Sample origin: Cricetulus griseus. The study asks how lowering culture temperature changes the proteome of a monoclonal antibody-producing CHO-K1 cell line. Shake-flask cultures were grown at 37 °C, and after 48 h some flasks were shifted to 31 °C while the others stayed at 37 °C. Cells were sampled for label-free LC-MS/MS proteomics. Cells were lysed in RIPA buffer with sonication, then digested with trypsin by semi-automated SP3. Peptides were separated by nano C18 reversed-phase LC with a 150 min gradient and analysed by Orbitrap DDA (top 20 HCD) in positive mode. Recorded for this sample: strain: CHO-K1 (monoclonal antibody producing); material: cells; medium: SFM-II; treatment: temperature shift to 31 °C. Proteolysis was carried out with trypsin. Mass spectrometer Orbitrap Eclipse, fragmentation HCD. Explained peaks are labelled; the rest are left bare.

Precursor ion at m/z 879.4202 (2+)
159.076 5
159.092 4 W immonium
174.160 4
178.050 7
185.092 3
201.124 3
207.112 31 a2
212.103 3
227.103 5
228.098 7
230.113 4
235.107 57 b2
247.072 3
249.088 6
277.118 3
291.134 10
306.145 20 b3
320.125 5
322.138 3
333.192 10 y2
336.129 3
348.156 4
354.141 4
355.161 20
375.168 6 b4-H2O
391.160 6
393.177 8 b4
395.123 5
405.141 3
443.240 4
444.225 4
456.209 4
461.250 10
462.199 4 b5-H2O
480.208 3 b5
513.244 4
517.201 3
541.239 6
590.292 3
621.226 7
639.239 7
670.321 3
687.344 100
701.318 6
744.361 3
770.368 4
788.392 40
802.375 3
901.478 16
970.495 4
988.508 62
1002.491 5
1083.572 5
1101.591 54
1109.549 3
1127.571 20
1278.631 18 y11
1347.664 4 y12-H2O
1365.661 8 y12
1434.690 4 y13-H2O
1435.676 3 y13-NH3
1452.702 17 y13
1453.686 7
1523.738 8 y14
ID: FSASSNSSNTSIEIWK [probable, 85%]; alternatively none of these [unlikely, 15%]
Monoisotopic mass: 1756.8268 Da; Intensity explained: 29%; Protein match: Epidermal growth factor receptor substrate 15 (Eps15, A0A9J7FEH4); Position in protein: 712-727; Order not fixed by the main ion series: F1-S2, N6-I14, W15-K16